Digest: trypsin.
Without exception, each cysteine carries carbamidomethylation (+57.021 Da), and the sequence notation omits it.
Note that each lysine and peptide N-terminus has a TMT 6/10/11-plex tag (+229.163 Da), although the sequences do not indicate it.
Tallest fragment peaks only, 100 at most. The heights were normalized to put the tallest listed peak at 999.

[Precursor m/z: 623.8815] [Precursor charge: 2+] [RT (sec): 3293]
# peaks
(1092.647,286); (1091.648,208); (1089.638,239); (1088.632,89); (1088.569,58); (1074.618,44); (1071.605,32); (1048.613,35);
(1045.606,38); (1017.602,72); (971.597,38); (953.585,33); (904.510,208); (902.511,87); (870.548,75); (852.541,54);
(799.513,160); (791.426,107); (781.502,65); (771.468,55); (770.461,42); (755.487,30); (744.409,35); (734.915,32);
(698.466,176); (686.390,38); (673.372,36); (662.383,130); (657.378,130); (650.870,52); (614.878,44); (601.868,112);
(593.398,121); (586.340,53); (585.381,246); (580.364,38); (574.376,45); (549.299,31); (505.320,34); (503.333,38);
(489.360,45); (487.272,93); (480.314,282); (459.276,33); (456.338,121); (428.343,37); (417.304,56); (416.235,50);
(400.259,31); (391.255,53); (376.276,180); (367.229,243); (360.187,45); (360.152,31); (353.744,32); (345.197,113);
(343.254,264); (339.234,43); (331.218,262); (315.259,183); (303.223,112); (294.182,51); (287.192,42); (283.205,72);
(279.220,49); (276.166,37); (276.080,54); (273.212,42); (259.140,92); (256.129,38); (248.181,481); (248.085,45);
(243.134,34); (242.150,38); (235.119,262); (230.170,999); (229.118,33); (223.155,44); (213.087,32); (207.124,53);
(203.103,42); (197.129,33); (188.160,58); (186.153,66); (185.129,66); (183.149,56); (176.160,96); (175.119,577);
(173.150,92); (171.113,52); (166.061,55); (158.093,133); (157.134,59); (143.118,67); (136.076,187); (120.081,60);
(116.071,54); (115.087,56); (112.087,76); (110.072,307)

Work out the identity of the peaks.
175.119 [y1], 276.166 [y2], 549.299 [y5], 662.383 [y6], 791.426 [y7], 904.510 [y8], 343.254 [b1], 456.338 [b2], 585.381 [b3], 698.466 [b4], 799.513 [b5], 870.548 [b6], 971.597 [b7], 158.093 [y1-NH3], 259.140 [y2-NH3], 360.187 [y3-NH3], 781.502 [b5-H2O], 852.541 [b6-H2O], 953.585 [b7-H2O], 315.259 [a1], 428.343 [a2], 614.878 [parent-H2O 2+], 112.087 [R-NH3 immonium], 230.170 [intact tag]

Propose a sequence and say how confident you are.
LIELTATTR
P(correct): 99%
Looks chimeric with: DAAVAIVSDR, charge 2, m/z 623.35; its peaks: 416.235 [b2], 487.272 [b3], 586.340 [b4], 657.378 [b5], 770.461 [b6]